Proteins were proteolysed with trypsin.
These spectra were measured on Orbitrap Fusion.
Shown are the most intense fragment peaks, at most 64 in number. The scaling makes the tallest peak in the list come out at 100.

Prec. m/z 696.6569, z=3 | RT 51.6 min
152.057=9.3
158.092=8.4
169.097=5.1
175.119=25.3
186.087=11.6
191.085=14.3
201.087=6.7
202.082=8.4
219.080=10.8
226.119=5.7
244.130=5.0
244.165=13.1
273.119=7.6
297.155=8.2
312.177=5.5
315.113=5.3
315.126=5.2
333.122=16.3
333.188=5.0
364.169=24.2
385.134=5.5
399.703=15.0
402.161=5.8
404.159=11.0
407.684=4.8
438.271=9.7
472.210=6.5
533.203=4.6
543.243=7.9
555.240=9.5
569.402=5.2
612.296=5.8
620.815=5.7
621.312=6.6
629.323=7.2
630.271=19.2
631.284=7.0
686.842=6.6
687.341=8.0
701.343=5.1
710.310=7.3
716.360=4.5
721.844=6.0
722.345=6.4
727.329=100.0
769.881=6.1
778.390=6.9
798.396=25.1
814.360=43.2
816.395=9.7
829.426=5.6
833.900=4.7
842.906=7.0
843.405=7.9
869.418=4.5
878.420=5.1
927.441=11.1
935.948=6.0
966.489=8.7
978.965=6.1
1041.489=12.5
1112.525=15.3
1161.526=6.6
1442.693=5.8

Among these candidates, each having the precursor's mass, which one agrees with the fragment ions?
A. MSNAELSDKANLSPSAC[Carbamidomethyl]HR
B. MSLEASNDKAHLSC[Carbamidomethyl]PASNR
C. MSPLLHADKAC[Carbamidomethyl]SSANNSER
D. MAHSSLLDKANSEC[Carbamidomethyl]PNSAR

Option: A; peptide: MSNAELSDKANLSPSAC[Carbamidomethyl]HR. Count the b and y ions that match: 24 for A, 6 for B, 3 for C and 3 for D.

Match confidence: very high
Annotation:
| m/z | ion |
|---|---|
| 158.092 | y1-NH3 |
| 175.119 | y1 |
| 186.087 | NA internal |
| 191.085 | a2 |
| 201.087 | AE internal |
| 202.082 | SN internal |
| 219.080 | b2 |
| 244.130 | DK internal |
| 273.119 | SNA internal |
| 312.177 | y2 |
| 315.113 | b3-H2O |
| 333.122 | b3 |
| 364.169 | y6²⁺ |
| 402.161 | SNAE internal |
| 404.159 | b4 |
| 407.684 | y7²⁺ |
| 472.210 | y3 |
| 533.203 | b5 |
| 543.243 | y4 |
| 612.296 | y11-NH3²⁺ |
| 620.815 | y11²⁺ |
| 621.312 | y11²⁺ 13C |
| 630.271 | y5 |
| 710.310 | y6-NH3 |
| 721.844 | y13²⁺ |
| 722.345 | y13²⁺ 13C |
| 727.329 | y6 |
| 769.881 | y14-NH3²⁺ |
| 778.390 | y14²⁺ |
| 814.360 | y7 |
| 833.900 | y15-H2O²⁺ |
| 842.906 | y15²⁺ |
| 843.405 | y15²⁺ 13C |
| 869.418 | y16-H2O²⁺ |
| 878.420 | y16²⁺ |
| 927.441 | y8 |
| 978.965 | y18²⁺ |
| 1041.489 | y9 |
| 1112.525 | y10 |
| 1161.526 | b11 |
| 1442.693 | y13 |